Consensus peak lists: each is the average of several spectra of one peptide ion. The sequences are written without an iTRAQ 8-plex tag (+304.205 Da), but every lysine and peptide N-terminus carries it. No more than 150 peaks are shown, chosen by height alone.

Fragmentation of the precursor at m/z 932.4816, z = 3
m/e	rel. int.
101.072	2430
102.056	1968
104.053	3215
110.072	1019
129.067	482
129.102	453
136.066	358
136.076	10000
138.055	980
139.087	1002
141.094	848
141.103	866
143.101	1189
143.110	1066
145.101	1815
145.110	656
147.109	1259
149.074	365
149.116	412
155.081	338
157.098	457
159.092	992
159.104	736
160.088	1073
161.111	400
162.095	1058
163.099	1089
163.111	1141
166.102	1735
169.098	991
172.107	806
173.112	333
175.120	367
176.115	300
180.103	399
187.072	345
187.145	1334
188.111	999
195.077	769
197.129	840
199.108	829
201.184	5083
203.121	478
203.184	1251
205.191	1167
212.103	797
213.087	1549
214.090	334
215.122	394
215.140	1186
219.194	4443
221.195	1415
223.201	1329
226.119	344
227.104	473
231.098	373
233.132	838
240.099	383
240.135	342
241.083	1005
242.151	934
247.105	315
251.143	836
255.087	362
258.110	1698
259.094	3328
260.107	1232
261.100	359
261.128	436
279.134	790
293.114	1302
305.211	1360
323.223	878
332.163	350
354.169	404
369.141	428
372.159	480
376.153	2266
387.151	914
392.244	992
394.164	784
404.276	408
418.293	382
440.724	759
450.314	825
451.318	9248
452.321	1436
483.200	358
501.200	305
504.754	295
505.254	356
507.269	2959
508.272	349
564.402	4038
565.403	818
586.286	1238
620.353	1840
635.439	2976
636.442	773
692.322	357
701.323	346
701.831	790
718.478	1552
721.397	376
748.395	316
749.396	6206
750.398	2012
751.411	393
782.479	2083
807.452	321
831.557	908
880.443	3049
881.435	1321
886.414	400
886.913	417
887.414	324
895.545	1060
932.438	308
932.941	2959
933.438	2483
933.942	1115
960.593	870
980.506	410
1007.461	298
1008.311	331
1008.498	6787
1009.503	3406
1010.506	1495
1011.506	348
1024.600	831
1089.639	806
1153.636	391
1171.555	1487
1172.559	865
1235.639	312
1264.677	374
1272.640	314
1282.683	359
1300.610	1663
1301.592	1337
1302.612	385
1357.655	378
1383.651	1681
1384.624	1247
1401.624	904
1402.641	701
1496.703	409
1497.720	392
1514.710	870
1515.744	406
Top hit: SDLEMQYETLQEELM[+15.9949]ALK [0.99]
Modified residues: oxidation on M15
Calculated monoisotopic mass: 2794.4230 Da
Cleavages seen: 16 of 17
Residues the ladder does not order: T9-L10
Peak assignments: 101.072 [Q immonium], 102.056 [E immonium], 104.053 [M immonium], 136.076 [Y immonium], 187.145 [TL-CO internal], 197.129 [TL-H2O internal], 213.087 [ET-H2O internal], 214.090 [ET-H2O internal iso1], 215.140 [TL internal], 231.098 [ET internal], 233.132 [LM[+15.9949]-CO internal], 240.099 [QE-H2O internal], 241.083 [EE-H2O internal], 242.151 [LQ internal], 258.110 [QE internal], 259.094 [EE internal], 260.107 [MQ internal], 261.128 [LM[+15.9949] internal], 293.114 [YE internal], 305.211 [cleaved tag], 332.163 [LM[+15.9949]A internal], 369.141 [QEE-H2O internal], 376.153 [YET-H2O internal], 387.151 [QEE internal], 392.244 [b1], 394.164 [YET internal], 451.318 [y1], 452.321 [y1 iso1], 507.269 [b2], 508.272 [b2 iso1], 564.402 [y2], 565.403 [y2 iso1], 620.353 [b3], 635.439 [y3], 636.442 [y3 iso1], 718.478 [y4-CH4SO], 721.397 [a4], 749.396 [b4], 750.398 [b4 iso1], 751.411 [b4 iso2], 782.479 [y4], 831.557 [y5-CH4SO], 880.443 [b5], 881.435 [b5 iso1], 895.545 [y5], 960.593 [y6-CH4SO], 980.506 [a6], 1008.498 [b6], 1009.503 [b6 iso1], 1010.506 [b6 iso2], 1011.506 [b6 iso3], 1024.600 [y6], 1089.639 [y7-CH4SO], 1153.636 [y7], 1171.555 [b7], 1172.559 [b7 iso1], 1264.677 [y8-NH3], 1300.610 [b8], 1301.592 [b8 iso1], 1302.612 [b8 iso2], 1383.651 [b9-H2O], 1384.624 [b9-NH3], 1496.703 [b10-H2O], 1497.720 [b10-H2O iso1], 1514.710 [b10]

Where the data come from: Taxon: Escherichia coli. Fragmentation = HCD.